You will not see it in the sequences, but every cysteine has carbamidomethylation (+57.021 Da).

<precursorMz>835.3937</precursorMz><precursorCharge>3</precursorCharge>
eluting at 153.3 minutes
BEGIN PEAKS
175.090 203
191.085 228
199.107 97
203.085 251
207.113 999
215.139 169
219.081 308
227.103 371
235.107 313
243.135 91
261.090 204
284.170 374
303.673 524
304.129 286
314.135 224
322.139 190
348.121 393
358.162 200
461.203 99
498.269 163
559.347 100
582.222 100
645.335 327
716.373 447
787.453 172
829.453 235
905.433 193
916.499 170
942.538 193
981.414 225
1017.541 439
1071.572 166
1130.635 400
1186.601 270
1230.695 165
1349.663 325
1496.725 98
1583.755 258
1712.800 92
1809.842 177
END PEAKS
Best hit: SFSMEIPESFYDELIAFVDHK - 0.99
Theoretical neutral mass: 2503.1617 Da
Error: -1.0 ppm
Cleavages seen: 16 of 20
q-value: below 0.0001
Protein: YlxR family protein (IGS65_005770, A0AAX1K062)
Location: 69-89
Protein's organism: Streptococcus mutans
Neutral mass: 2503.159 Da
Residues the ladder does not order: S1-F2, M4-E5, V18-D19, H20-K21
Fragment matches:
BEGIN PEAKS
175.090 203 <unknown>
191.085 228 <int SM-CO>
199.107 97 <int PE-CO>
203.085 251 <unknown>
207.113 999 <a2>
215.139 169 <int EI-CO>
219.081 308 <int SM>
227.103 371 <int PE>
235.107 313 <b2>
243.135 91 <int EI>
261.090 204 <int ME>
284.170 374 <y2>
303.673 524 <unknown>
304.129 286 <b3-H2O>
314.135 224 <int PES>
322.139 190 <b3>
348.121 393 <int SME>
358.162 200 <unknown>
461.203 99 <int SMEI>
498.269 163 <y4>
559.347 100 <unknown>
582.222 100 <b5>
645.335 327 <y5>
716.373 447 <y6>
787.453 172 <unknown>
829.453 235 <y7>
905.433 193 <y15²⁺>
916.499 170 <unknown>
942.538 193 <y8>
981.414 225 <unknown>
1017.541 439 <unknown>
1071.572 166 <y9>
1130.635 400 <unknown>
1186.601 270 <y10>
1230.695 165 <unknown>
1349.663 325 <y11>
1496.725 98 <y12>
1583.755 258 <y13>
1712.800 92 <y14>
1809.842 177 <y15>
END PEAKS

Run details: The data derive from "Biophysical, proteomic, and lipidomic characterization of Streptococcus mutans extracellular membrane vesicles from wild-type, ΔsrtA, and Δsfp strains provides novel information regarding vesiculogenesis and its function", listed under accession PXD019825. Sampled organism(s): Streptococcus mutans serotype C. Proteolysis: trypsin. The mass spectrometer was Q Exactive HF.